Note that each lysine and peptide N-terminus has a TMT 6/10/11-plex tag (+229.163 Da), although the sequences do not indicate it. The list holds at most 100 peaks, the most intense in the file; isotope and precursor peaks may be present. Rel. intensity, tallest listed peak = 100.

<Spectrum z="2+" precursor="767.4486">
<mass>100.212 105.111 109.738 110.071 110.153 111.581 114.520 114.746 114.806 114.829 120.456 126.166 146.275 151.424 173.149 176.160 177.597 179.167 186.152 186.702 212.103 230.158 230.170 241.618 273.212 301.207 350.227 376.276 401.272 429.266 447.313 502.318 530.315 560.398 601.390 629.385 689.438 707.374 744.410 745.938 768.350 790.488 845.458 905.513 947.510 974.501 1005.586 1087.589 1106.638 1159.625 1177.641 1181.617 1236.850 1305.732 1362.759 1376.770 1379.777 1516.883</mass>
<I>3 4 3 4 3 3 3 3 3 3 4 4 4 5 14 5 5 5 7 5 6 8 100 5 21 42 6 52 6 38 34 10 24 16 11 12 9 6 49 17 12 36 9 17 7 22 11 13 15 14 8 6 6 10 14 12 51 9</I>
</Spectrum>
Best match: AQTVDTEIAK, 0.99
Molecular formula: C61[13C]8H118N14[15N]2O22
Matched intensity: 63%
Bonds covered: 9 of 9
Fragment ions: 230.170 (tag ion), 376.276 (y(1)), 744.410 (b(5)), 301.207 (b(1)), 429.266 (b(2)), 790.488 (y(5)), 447.313 (y(2)), 530.315 (b(3)), 974.501 (b(7)), 273.212 (a(1)), 905.513 (y(6)), 560.398 (y(3)), 1087.589 (b(8)), 629.385 (b(4)), 601.390 (a(4)), 502.318 (a(3)), 845.458 (b(6)), 689.438 (y(4)), 401.272 (a(2))

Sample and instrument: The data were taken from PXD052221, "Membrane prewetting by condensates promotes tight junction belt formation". Sample: Canis lupus familiaris. Experimental condition: strain: MDCK-II. The enzyme used for digestion was trypsin. MS used: Orbitrap Fusion Lumos.